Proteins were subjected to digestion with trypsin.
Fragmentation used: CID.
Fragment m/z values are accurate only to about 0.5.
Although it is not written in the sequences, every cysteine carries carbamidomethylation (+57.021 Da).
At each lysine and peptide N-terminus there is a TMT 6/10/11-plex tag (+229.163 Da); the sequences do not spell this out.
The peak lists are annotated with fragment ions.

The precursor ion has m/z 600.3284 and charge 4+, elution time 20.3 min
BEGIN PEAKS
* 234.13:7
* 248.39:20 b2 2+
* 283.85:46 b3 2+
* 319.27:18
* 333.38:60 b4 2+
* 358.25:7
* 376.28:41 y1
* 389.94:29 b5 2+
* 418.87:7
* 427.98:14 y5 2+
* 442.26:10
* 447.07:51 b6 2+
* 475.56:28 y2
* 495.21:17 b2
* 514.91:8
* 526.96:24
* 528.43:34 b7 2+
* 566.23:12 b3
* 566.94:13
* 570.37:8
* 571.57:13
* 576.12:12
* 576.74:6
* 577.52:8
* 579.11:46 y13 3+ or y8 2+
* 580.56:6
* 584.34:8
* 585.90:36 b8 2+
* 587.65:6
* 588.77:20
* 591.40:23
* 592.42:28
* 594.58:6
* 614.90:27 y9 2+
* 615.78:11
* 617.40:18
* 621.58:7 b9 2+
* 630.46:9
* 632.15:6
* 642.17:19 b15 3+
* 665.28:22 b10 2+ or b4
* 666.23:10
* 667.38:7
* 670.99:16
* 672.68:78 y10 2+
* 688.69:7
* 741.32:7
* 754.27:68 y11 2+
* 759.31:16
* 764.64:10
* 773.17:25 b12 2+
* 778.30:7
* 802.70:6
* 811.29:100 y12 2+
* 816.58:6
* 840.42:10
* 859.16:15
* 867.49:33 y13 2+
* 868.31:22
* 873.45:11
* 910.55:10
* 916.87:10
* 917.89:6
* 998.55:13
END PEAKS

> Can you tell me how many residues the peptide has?
Residues: 17.

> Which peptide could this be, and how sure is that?
QHAVINYDASTDEHLVK [high]

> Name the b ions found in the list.
b2, b3, b4, b5, b6, b7, b8, b9, b12 and b15.

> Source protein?
Centrosomal protein of 170 kDa (CEP170, Q5SW79), residues 42 to 58.

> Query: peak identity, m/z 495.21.
For m/z 495.21, the assignment is b2: the first 2 residues (QH), charge 1+.